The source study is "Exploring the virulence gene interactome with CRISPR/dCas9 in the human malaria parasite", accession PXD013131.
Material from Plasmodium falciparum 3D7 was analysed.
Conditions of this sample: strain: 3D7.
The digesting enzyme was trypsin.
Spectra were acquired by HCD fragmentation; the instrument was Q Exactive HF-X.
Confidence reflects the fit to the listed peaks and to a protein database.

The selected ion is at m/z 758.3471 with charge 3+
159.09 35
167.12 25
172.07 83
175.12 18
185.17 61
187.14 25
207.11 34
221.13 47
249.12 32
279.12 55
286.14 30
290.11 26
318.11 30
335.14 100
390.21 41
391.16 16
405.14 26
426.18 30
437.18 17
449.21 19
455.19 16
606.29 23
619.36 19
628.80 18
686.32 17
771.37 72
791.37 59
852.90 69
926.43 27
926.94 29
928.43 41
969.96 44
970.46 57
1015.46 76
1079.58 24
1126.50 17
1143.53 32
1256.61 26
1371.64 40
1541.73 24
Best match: NGYSFYGIDLQSHGQSEGWK
Confidence: firm
Mods: none; Molecular formula: C102H141N27O33; Precursor error: +0.4 ppm; Share of listed intensity explained: 69%; Order taken from the database: N1-G2, G7-I8, G14-Q15, S16-E17, G18-K20
Matched peaks: Imm-W (159.09), b(2) (172.07), int. GID (286.14), b(3)-NH3 (318.11), b(3) (335.14), y(3) (390.21), b(4)-NH3 (405.14), int. YGID (449.21), int. GYSF (455.19), y(5) (606.29), y(11) 2+ (628.80), y(12) 2+ (686.32), y(14) 2+ (771.37), y(7) (791.37), y(15) 2+ (852.90), y(16) 2+ (926.43), y(8) (928.43), y(17) 2+ (969.96), y(17) 2+ M+1 (970.46), y(9) (1015.46), y(10)-NH3 (1126.50), y(10) (1143.53), y(11) (1256.61), y(12) (1371.64), y(14) (1541.73)